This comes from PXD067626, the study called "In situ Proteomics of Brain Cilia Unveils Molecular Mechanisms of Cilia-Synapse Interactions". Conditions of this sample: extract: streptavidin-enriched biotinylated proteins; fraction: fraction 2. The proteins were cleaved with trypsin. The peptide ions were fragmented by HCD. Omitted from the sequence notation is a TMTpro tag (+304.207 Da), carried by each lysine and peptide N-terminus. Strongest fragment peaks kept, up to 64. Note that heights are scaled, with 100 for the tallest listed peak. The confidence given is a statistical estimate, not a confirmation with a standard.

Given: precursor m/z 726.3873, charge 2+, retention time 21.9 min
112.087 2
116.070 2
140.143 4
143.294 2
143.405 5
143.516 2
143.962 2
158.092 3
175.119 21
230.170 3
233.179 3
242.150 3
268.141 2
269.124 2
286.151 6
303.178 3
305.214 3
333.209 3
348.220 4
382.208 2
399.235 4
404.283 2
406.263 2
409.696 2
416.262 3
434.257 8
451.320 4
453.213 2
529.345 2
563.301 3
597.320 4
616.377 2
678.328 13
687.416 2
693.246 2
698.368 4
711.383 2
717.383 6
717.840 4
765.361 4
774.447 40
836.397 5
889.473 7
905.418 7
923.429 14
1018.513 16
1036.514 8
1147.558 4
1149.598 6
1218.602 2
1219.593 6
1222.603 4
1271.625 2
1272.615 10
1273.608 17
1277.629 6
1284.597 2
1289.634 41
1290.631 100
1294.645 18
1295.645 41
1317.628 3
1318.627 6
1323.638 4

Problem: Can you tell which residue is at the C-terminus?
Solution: R (arginine).

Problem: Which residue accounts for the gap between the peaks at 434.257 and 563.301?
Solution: The difference is 129.044, which corresponds to glutamate (E), residue mass 129.043.

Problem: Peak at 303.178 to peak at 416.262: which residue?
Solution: A difference of 113.084 is observed; it matches leucine or isoleucine (L/I), residue mass 113.084.

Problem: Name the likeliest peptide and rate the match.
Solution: EEDSASLLQR
Conf.: 99%

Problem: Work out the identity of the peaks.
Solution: 112.087 is Imm-R-NH3 | 158.092 is y1-NH3 | 175.119 is y1 | 286.151 is y2-NH3 | 303.178 is y2 | 305.214 is tag ion | 399.235 is y3-NH3 | 406.263 is a1 | 416.262 is y3 | 434.257 is b1 | 529.345 is y4 | 563.301 is b2 | 616.377 is y5 | 678.328 is b3 | 687.416 is y6 | 717.383 is precursor-H2O^2 | 765.361 is b4 | 774.447 is y7 | 836.397 is b5 | 889.473 is y8 | 905.418 is b6-H2O | 923.429 is b6 | 1018.513 is y9 | 1036.514 is b7 | 1149.598 is b8

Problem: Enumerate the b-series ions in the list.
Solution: b1, b2, b3, b4, b5, b6, b7 and b8.